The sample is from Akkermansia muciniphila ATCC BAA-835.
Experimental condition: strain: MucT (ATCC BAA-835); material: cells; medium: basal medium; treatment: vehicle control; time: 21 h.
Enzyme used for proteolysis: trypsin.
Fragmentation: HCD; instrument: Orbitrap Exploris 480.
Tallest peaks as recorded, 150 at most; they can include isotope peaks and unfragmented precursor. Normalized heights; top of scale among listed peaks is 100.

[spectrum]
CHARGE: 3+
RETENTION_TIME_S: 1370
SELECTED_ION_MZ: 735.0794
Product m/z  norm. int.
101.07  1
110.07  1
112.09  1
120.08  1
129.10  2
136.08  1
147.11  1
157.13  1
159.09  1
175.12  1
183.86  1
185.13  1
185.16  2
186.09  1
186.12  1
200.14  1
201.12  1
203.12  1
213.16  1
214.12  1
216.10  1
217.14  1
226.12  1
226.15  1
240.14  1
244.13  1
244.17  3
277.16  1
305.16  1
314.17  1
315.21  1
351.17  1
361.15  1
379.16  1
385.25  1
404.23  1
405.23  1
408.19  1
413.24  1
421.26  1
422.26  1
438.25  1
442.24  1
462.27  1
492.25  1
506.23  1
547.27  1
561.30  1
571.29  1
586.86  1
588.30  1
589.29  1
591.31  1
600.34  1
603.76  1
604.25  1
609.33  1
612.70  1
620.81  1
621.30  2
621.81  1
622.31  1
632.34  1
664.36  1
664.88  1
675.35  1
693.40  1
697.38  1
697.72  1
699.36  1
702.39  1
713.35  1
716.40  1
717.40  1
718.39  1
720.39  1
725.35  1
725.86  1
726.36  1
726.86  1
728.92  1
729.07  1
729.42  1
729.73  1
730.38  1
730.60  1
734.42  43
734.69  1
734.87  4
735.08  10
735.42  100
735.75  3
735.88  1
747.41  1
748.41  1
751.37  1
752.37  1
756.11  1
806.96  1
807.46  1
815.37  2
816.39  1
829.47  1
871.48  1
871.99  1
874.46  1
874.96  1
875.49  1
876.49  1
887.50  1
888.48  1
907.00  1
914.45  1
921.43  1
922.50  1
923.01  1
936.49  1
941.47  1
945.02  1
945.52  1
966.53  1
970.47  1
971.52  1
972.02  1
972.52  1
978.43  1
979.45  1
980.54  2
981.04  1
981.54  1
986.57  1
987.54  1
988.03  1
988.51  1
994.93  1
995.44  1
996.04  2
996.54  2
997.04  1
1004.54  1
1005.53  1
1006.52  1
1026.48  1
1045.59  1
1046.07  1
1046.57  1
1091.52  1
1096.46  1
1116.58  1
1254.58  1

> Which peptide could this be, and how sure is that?
1. IVFADRGKVNVEKGVEFAPK, probability 0.99

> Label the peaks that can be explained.
112.09 is imm R-NH3; 120.08 is imm F; 129.10 is y(1)-H2O+; 147.11 is y(1)+; 185.16 is a(2)+; 213.16 is b(2)+; 226.15 is y(2)-H2O+; 244.17 is y(2)+; 315.21 is y(3)+; 438.25 is y(8)++; 462.27 is y(4)+; 591.31 is y(5)+; 600.34 is b(11)++; 609.33 is y(11)++; 664.36 is y(18)+++; 664.88 is b(12)++; 697.38 is y(19)+++; 697.72 is y(19)+++ M+1; 702.39 is b(6)+; 728.92 is b(13)++; 729.07 is parent-H2O+++; 729.42 is parent-NH3+++; 730.38 is y(7)-NH3+; 735.08 is parent+++; 747.41 is y(7)+; 748.41 is y(7)+ M+1; 806.96 is b(15)++; 807.46 is b(15)++ M+1; 829.47 is y(15)++; 871.48 is b(16)++; 875.49 is y(8)+; 876.49 is y(8)+ M+1; 887.50 is b(8)+; 922.50 is y(17)++; 936.49 is b(17)-NH3++; 945.02 is b(17)++; 945.52 is b(17)++ M+1; 971.52 is b(18)-H2O++; 972.02 is b(18)-H2O++ M+1; 972.52 is b(18)-H2O++ M+2; 980.54 is b(18)++; 981.04 is b(18)++ M+1; 981.54 is b(18)++ M+2; 986.57 is b(9)+; 987.54 is y(18)-NH3++; 996.04 is y(18)++; 996.54 is y(18)++ M+1; 997.04 is y(18)++ M+2; 1004.54 is y(9)+; 1045.59 is y(19)++